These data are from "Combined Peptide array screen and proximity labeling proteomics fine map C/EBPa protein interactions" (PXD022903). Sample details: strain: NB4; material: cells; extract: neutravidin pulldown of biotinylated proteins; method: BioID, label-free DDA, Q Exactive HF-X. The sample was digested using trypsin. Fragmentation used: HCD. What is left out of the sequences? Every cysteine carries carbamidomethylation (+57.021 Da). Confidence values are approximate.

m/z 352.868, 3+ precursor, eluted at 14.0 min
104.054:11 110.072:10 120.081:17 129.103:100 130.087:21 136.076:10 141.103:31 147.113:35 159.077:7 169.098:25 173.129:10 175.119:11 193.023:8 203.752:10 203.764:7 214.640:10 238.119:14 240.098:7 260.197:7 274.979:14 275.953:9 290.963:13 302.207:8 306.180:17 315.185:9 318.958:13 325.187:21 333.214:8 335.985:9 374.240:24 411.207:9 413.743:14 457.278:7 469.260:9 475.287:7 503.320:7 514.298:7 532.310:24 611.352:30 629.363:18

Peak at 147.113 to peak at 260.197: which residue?
A residue mass of 113.084, that of leucine or isoleucine (L/I), matches the observed gap of 113.084.

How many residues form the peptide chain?
Its length is 11 residues.

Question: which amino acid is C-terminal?
Lysine, written K.

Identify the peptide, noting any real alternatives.
* MKPAPGTGGLK 0.99

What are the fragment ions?
m/z 104.054: immonium M
m/z 129.103: y1-H2O
m/z 130.087: y1-NH3
m/z 147.113: y1
m/z 260.197: y2
m/z 306.180: y7-H2O 2+
m/z 315.185: y7 2+
m/z 374.240: y4
m/z 411.207: b4-NH3
m/z 457.278: y5-H2O
m/z 475.287: y5
m/z 514.298: y6-H2O
m/z 532.310: y6
m/z 611.352: y7-H2O
m/z 629.363: y7

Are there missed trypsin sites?
There are none.

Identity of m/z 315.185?
m/z 315.185 = y7 2+; the last 7 residues (PGTGGLK), charge 2+.